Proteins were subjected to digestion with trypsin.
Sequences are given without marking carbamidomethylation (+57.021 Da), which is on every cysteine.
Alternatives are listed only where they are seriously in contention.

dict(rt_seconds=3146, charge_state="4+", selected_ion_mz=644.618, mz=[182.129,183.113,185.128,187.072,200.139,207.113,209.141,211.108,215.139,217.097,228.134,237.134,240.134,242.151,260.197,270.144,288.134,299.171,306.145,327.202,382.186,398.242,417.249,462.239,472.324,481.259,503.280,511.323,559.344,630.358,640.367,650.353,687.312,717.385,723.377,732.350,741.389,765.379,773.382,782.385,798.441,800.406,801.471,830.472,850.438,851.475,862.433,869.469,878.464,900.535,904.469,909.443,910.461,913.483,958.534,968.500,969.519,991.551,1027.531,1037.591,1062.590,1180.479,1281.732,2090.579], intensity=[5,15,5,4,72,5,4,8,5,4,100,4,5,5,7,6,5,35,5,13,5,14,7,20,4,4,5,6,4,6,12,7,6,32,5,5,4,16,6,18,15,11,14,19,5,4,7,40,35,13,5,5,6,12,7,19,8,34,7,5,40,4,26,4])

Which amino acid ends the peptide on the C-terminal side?
K, that is, lysine.

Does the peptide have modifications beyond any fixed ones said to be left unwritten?
No, there is none to report.

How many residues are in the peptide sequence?
24 residues in total.

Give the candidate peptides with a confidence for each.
{"KPATLETGAVVQVPFHVLEGEIIK": "almost certain"}

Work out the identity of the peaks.
m/z 228.134: internal GAV
m/z 869.469: b9
m/z 1281.732: y11
m/z 798.441: b8
m/z 801.471: y7
m/z 398.242: b4
m/z 900.535: y8
m/z 327.202: internal VVQ
m/z 640.367: b6
m/z 260.197: y2
m/z 511.323: b5
m/z 270.144: internal PAT
m/z 723.377: internal PFHVLE
m/z 382.186: internal PFH
m/z 1037.591: y9
m/z 851.475: b9-18
m/z 559.344: y5
m/z 481.259: internal VPFH